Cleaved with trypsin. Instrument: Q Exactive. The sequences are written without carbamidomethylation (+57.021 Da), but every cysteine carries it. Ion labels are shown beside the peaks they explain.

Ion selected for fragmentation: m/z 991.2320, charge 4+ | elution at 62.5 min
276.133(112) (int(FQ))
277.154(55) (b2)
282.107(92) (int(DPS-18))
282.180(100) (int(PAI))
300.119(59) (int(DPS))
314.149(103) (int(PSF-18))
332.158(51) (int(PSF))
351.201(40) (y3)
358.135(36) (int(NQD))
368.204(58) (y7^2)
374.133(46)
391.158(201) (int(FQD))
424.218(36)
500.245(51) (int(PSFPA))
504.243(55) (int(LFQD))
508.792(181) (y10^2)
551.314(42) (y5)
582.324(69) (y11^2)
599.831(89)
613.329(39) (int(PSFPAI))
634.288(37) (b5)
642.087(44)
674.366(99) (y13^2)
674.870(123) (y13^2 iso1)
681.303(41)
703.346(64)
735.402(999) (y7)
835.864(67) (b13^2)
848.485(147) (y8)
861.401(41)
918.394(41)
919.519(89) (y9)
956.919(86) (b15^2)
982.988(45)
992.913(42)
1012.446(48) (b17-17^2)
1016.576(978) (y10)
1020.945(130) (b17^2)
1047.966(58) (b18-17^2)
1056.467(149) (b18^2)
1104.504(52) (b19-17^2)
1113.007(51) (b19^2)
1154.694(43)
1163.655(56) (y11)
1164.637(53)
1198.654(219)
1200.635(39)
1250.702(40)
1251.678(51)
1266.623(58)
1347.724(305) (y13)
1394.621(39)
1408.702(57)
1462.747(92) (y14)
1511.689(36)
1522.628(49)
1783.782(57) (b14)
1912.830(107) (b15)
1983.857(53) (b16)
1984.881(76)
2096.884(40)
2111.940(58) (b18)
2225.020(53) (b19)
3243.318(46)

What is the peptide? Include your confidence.
YLNQDYEALRDECLEAGALFQDPSFPAIPSSLGFK
Certainty: near certain, 99%
Next best: none

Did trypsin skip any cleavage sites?
1, on the C-terminal side of R10.